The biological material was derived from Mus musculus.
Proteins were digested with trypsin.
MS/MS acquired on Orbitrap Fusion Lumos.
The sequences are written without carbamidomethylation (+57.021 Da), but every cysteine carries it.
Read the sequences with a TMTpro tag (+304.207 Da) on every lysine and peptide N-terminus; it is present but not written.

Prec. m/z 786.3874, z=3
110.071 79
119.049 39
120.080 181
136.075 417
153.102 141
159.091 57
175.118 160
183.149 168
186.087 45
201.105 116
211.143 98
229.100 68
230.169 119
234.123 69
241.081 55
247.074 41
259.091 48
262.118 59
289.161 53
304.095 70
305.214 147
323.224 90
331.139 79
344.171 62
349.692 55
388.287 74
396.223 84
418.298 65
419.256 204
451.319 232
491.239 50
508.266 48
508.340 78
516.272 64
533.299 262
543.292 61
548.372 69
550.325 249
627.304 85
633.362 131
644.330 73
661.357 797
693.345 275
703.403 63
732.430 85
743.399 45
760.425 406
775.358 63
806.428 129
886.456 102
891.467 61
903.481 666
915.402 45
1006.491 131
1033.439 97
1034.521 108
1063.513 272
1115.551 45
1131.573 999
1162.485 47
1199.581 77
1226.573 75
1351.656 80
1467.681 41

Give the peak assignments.
120.08 = imm(F), 136.08 = imm(Y), 159.09 = imm(W), 175.12 = y1, 183.15 = internal-PI-CO, 186.09 = internal-GQ, 201.11 = internal-PM-CO, 211.14 = internal-PI, 229.10 = internal-PM, 247.07 = internal-MD, 304.10 = internal-MDG, 305.21 = whole tag, 344.17 = y2-NH3, 396.22 = internal-PIGQ, 419.26 = b1, 491.24 = y3-NH3, 508.27 = y3, 516.27 = b2-NH3, 533.30 = b2, 543.29 = internal-PIGQF, 633.36 = a3, 644.33 = b3-NH3, 661.36 = b3, 693.35 = y5, 732.43 = a4, 743.40 = b4-NH3, 760.43 = b4, 806.43 = y6, 886.46 = y7-NH3, 891.47 = b5, 903.48 = y7, 1006.49 = b6, 1034.52 = y8, 1063.51 = b7, 1131.57 = y9, 1226.57 = b8, 1351.66 = y11

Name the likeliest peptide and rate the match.
NNQVMDGYPMPIGQFWR 0.99

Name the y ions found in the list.
y1, y3, y5, y6, y7, y8, y9 and y11.

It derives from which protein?
Matrix metalloproteinase-14 (Mmp14, P53690), residues 346 to 362.